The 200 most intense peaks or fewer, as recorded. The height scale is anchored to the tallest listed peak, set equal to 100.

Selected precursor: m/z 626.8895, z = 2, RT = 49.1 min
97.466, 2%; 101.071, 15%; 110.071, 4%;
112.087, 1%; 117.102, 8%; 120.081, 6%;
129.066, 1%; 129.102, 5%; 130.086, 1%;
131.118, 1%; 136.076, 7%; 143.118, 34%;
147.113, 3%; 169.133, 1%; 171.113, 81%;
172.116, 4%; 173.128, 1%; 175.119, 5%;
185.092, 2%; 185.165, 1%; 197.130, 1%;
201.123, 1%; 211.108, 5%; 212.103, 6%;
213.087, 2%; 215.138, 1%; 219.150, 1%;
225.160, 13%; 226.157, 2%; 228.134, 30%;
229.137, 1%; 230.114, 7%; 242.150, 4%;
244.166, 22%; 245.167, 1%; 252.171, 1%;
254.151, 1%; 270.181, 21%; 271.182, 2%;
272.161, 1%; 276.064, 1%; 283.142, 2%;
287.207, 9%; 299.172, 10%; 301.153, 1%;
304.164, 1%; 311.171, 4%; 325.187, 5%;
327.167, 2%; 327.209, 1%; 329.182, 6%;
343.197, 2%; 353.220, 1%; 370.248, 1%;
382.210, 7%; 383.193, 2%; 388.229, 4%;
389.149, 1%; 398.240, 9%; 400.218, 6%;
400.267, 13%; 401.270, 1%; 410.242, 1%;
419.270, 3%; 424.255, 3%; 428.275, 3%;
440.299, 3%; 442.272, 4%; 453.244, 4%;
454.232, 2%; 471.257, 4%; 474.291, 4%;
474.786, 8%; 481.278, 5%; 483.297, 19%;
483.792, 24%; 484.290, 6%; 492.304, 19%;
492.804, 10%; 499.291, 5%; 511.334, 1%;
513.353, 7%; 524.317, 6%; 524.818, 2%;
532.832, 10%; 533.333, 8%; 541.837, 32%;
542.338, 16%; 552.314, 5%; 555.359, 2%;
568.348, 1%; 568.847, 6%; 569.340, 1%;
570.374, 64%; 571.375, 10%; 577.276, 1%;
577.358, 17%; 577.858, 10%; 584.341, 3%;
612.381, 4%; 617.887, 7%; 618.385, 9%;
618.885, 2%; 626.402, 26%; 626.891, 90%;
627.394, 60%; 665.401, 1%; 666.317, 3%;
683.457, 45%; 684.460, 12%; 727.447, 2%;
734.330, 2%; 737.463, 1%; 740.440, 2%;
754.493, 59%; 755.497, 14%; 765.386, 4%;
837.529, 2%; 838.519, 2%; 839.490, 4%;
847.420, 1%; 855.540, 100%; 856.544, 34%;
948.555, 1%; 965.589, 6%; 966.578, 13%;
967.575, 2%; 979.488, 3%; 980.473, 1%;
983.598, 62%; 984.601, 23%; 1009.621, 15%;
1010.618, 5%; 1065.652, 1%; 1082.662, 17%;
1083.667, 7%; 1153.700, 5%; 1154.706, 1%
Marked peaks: immonium Q at 101.071 | immonium R-NH3 at 112.087 | y1-H2O at 129.102 | y1-NH3 at 130.086 | a2 at 143.118 | y1 at 147.113 | b2 at 171.113 | b2+i at 172.116 | internal QT-H2O at 212.103 | y2-H2O at 226.157 | internal VQ at 228.134 | internal VQ+i at 229.137 | internal QT at 230.114 | internal ALG at 242.150 | y2 at 244.166 | y2+i at 245.167 | b3-H2O at 252.171 | b3 at 270.181 | b3+i at 271.182 | internal QTA-H2O at 283.142 | internal AVQ at 299.172 | internal QTA at 301.153 | internal VQT-H2O at 311.171 | internal VQT at 329.182 | internal TALG at 343.197 | a4 at 370.248 | b4 at 398.240 | internal AVQT at 400.218 | y3 at 400.267 | y3+i at 401.270 | y8-H2O^2 at 419.270 | y8^2 at 428.275 | internal LGLR at 440.299 | b5-H2O at 481.278 | y9-H2O^2 at 483.297 | y9-NH3^2 at 483.792 | y9-NH3^2+i at 484.290 | y9^2 at 492.304 | y9^2+i at 492.804 | b5 at 499.291 | y4 at 513.353 | y10-H2O^2 at 532.832 | y10-H2O^2+i at 533.333 | y10^2 at 541.837 | y10^2+i at 542.338 | b6-H2O at 552.314 | y11-H2O^2 at 568.348 | y11-NH3^2 at 568.847 | y5 at 570.374 | y5+i at 571.375 | y11^2 at 577.358 | y11^2+i at 577.858 | precursor-H2O^2 at 617.887 | precursor-NH3^2 at 618.385 | precursor-NH3^2+i at 618.885 | precursor^2 at 626.891 | precursor^2+i at 627.394 | b7-H2O at 665.401 | y6 at 683.457 | y6+i at 684.460 | y7-NH3 at 737.463 | b8 at 740.440 | y7 at 754.493 | y7+i at 755.497 | y8-H2O at 837.529 | y8-NH3 at 838.519 | y8 at 855.540 | y8+i at 856.544 | y9-H2O at 965.589 | y9-NH3 at 966.578 | y9-NH3+i at 967.575 | y9 at 983.598 | y9+i at 984.601 | b10 at 1009.621 | b10+i at 1010.618 | y10-NH3 at 1065.652 | y10 at 1082.662 | y10+i at 1083.667 | y11 at 1153.700 | y11+i at 1154.706
Best candidate: VAVQTALGLRPK (confidence 0.99)
Mods: none
Share of listed intensity explained: 86%
Cleavages seen: 11 of 11
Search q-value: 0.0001
Protein: UDP-glucose 4-epimerase (galE, A0ABX6ELG7)
Stretches of unproven order: none

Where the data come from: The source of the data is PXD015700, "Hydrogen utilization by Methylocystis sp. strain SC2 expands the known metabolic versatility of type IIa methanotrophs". The origin of the sample is Methylocystis hydrogenophila. Experimental condition: strain: SC2; material: cells. Enzyme used for proteolysis: trypsin. Spectra were acquired on Q Exactive.